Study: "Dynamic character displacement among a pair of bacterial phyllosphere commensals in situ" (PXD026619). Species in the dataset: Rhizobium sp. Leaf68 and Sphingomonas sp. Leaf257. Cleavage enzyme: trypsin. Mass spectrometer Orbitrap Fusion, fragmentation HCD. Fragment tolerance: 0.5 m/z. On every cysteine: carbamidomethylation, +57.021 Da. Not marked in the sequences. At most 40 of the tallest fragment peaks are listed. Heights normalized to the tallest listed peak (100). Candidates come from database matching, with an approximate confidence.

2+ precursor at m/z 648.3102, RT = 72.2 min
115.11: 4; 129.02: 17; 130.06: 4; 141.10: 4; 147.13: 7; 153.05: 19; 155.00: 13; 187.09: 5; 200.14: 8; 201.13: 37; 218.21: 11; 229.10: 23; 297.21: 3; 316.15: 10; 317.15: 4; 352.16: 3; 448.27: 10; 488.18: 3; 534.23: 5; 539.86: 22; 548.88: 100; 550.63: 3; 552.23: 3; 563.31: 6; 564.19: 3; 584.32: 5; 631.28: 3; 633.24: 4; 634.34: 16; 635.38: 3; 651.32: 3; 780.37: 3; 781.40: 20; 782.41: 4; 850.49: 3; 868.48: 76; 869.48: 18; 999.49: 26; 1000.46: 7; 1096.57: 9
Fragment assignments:
  129.02 b2
  147.13 y1
  200.14 b3
  201.13 y2-NH3
  218.21 y2
  297.21 b4
  448.27 y4
  539.86 y10-H2O++
  548.88 y10++
  563.31 y5
  584.32 y11++
  634.34 y6
  635.38 y6 13C
  781.40 y7
  782.41 y7 13C
  850.49 y8-H2O
  868.48 y8
  869.48 y8 13C
  999.49 y9
  1000.46 y9 13C
  1096.57 y10
Peptide candidates:
1. AGAPMSFADMVAK, 99%
Precursor mass error: +0.7 ppm
Intensity explained: 77%
Cleavages seen: 10 of 12
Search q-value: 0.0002
Observed mass: 1294.606 Da